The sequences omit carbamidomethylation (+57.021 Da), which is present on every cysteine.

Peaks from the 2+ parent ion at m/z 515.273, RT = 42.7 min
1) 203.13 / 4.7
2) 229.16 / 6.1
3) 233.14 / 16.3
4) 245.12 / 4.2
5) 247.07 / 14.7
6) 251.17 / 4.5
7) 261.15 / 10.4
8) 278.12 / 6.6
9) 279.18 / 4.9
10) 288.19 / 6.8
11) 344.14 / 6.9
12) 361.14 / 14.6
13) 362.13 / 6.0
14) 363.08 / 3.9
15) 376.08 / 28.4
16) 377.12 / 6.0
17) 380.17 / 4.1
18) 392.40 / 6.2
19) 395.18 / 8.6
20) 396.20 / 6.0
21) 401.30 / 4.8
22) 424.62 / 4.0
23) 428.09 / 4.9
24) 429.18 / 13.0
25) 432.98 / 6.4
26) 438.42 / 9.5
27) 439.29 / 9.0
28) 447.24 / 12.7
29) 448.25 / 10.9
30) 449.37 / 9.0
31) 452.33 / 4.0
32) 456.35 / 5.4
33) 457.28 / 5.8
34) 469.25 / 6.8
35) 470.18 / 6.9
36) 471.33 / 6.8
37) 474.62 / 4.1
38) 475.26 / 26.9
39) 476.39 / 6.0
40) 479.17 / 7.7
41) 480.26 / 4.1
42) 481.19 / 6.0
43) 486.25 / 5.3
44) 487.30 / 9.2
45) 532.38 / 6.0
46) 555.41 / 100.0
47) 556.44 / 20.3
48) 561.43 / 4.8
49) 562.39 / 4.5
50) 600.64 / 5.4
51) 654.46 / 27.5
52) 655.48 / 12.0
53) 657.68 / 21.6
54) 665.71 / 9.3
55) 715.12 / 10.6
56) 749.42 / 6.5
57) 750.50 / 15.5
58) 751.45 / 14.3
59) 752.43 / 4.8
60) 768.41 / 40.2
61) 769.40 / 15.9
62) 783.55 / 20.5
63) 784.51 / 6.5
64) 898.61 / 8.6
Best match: MDEVGPILR
Match probability: 0.95
Modifications: none
Elemental formula: C44H76N12O14S
Theoretical neutral mass: 1028.5325 Da
Matched intensity: 45%
Backbone bonds with an ion: 7 of 8
Order taken from the database: L8-R9
Ions assigned: 229.16: b2-H2O, 247.07: b2, 288.19: y2, 376.08: b3, 377.12: b3 isotope, 401.30: y3, 447.24: a4, 457.28: b4-H2O, 475.26: b4, 476.39: b4 isotope, 532.38: b5, 555.41: y5, 556.44: y5 isotope, 654.46: y6, 655.48: y6 isotope, 783.55: y7, 784.51: y7 isotope, 898.61: y8

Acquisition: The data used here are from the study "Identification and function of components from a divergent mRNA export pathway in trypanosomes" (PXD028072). The sample analysed here came from Trypanosoma cruzi Dm28c. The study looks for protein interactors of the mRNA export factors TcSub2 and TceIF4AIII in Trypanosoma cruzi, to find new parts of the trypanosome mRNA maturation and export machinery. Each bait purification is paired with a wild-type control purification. Conditions of this sample: strain: Dm28c; genotype: wild type. Enzyme: trypsin. Acquisition instrument: LTQ Orbitrap XL ETD. Fragment m/z values are accurate only to about 0.5.